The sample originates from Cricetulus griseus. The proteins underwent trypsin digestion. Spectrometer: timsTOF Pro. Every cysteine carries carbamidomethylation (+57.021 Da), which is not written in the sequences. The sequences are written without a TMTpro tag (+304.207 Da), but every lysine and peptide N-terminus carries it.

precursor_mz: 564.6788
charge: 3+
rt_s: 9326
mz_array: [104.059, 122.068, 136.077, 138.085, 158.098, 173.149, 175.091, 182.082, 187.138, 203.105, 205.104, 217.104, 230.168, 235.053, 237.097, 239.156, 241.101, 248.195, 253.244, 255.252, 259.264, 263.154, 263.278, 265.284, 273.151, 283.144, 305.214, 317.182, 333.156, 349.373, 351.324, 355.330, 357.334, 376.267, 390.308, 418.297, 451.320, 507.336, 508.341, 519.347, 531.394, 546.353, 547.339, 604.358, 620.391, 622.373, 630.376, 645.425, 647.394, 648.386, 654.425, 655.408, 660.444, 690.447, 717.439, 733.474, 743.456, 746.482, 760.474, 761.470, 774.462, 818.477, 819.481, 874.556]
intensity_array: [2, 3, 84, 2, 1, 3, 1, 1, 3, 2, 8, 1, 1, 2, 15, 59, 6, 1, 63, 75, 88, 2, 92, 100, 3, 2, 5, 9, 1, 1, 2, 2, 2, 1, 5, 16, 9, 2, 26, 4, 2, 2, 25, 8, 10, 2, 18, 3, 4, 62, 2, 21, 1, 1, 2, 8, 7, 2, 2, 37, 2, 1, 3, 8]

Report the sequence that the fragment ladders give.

Neutral precursor mass: 1691.015 Da, from m/z 564.6788 at charge 3+.

y ladder, starting at 19.018 for water plus a proton, read from the C-terminus:
y1 451.320: +432.302 = K(+304.21)
y2 508.341: +57.021 = G
y3 655.408: +147.067 = F
y4 818.477: +163.069 = Y
From: last y ion; to: whole peptide (MH+); difference: 873.54 = a gap, not read here

b ladder, read from the N-terminal end, beginning with a proton (1.007):
b1 418.297: +417.290 = L/I with the terminal +304.21
b2 547.339: +129.042 = E
b3 648.386: +101.047 = T
b4 761.470: +113.084 = L/I
b5 874.556: +113.086 = L/I

Peptide: LETILYFGK | calculated mass: 1691.015 Da. The steps do not tell L from I, so the letters chosen there are not shown by the ladders.

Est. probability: 0.99
Ions assigned: {"y1": 451.32, "y2": 508.34, "y3": 655.41, "y4": 818.48, "b1": 418.30, "b2": 547.34, "b3": 648.39, "b4": 761.47, "b5": 874.56, "b3-H2O": 630.38, "b4-H2O": 743.46, "a2": 519.35, "a3": 620.39, "a4": 733.47, "imm(Y)": 136.08, "cleaved tag": 305.21}